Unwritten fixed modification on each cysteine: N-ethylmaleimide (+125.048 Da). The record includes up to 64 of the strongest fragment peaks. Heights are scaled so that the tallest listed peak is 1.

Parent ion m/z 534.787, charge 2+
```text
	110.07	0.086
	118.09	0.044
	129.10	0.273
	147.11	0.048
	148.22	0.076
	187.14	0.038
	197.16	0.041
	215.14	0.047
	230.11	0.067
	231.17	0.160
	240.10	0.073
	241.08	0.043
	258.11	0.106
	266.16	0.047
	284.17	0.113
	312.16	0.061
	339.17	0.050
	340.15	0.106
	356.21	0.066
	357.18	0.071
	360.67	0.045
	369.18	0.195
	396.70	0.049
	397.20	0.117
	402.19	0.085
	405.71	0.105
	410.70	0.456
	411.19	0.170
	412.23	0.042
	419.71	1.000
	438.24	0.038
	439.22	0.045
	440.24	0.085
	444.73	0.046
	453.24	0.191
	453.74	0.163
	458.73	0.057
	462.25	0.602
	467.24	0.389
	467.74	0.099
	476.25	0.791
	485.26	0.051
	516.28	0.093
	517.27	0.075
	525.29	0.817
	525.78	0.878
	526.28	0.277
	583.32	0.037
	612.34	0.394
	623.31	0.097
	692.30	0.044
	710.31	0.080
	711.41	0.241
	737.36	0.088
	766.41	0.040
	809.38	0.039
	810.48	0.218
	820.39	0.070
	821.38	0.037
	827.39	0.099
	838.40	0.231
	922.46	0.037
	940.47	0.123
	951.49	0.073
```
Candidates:
- KIEDHNTLV (0.99)
Theoretical neutral mass: 1067.5611 Da
Backbone bonds with an ion: 7 of 8
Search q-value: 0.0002
Measured neutral mass: 1067.559 Da
Specificity: one end was not made by the enzyme
Order not shown by the fragments: E3-D4
Identified fragments: 110.07: Imm-H | 118.09: y(1)+ | 187.14: TL-CO internal | 215.14: TL internal | 231.17: y(2)+ | 312.16: b(5)++ | 360.67: b(6)-NH3++ | 369.18: b(6)++ | 410.70: b(7)-H2O++ | 411.19: b(7)-NH3++ | 419.71: b(7)++ | 467.24: b(8)-H2O++ | 467.74: b(8)-NH3++ | 476.25: b(8)++ | 525.78: precursor-H2O++ | 526.28: precursor-NH3++ | 583.32: y(5)+ | 623.31: b(5)+ | 737.36: b(6)+ | 809.38: y(7)-H2O+ | 820.39: b(7)-H2O+ | 821.38: b(7)-NH3+ | 827.39: y(7)+ | 838.40: b(7)+ | 922.46: y(8)-H2O+ | 940.47: y(8)+ | 951.49: b(8)+

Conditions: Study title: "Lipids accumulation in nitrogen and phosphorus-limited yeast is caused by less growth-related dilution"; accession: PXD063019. The study's record names Yarrowia lipolytica and Rhodotorula toruloides. The study tests whether lipid accumulation in nitrogen- or phosphorus-limited oleaginous yeasts comes from higher lipid biosynthetic flux or from less dilution by growth, using 13C-glucose tracing and quantitative proteomics in Rhodotorula toruloides and Yarrowia lipolytica. These runs are label-free, absolute-quantification proteomics of R. toruloides lysate spiked with the UPS2 standard and fractionated by reverse-phase HPLC. Sample conditions: strain: IFO0880; material: cells; method: label-free data-dependent acquisition, Orbitrap Fusion Lumos. Enzyme used for proteolysis: trypsin. Ions fragmented via HCD.